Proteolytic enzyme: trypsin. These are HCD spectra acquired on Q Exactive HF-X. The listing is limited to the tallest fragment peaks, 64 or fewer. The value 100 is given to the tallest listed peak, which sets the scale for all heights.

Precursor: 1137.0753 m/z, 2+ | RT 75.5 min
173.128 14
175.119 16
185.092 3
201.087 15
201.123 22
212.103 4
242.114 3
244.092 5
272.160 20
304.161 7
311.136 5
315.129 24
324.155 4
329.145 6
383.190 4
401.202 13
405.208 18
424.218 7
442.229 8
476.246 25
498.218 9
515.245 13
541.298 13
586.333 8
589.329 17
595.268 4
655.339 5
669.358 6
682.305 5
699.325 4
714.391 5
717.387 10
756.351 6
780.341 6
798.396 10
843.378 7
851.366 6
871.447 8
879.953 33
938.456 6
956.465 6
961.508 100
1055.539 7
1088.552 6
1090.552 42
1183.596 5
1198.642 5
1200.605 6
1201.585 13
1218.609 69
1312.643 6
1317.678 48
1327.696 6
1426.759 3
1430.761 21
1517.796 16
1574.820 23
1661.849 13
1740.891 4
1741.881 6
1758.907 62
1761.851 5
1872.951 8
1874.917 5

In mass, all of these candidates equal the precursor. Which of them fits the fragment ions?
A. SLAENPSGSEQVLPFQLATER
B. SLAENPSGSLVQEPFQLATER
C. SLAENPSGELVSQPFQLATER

Answer: B
b and y ions with a match: 22 for A, 28 for B and 20 for C.

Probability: 99%
Fragment ions: 173.128 is a2; 175.119 is y1; 185.092 is int(PS); 201.087 is int(AE); 201.123 is b2; 212.103 is int(NP); 242.114 is int(PSG); 244.092 is int(EN); 272.160 is b3; 304.161 is y2; 315.129 is int(AEN); 329.145 is int(PSGS); 383.190 is b4-H2O; 401.202 is b4; 405.208 is y3; 442.229 is int(PSGSL); 476.246 is y4; 498.218 is b5-NH3; 515.245 is b5; 541.298 is int(PSGSLV); 589.329 is y5; 595.268 is b6-NH3; 682.305 is b7-NH3; 699.325 is b7; 717.387 is y6; 756.351 is b8; 843.378 is b9; 871.447 is y16-NH3++; 879.953 is y16++; 938.456 is b10-H2O; 956.465 is b10; 961.508 is y8; 1055.539 is b11; 1090.552 is y9; 1183.596 is b12; 1200.605 is y10-H2O; 1201.585 is y10-NH3; 1218.609 is y10; 1312.643 is b13; 1317.678 is y11; 1430.761 is y12; 1517.796 is y13; 1574.820 is y14; 1661.849 is y15; 1740.891 is y16-H2O; 1741.881 is y16-NH3; 1758.907 is y16; 1872.951 is y17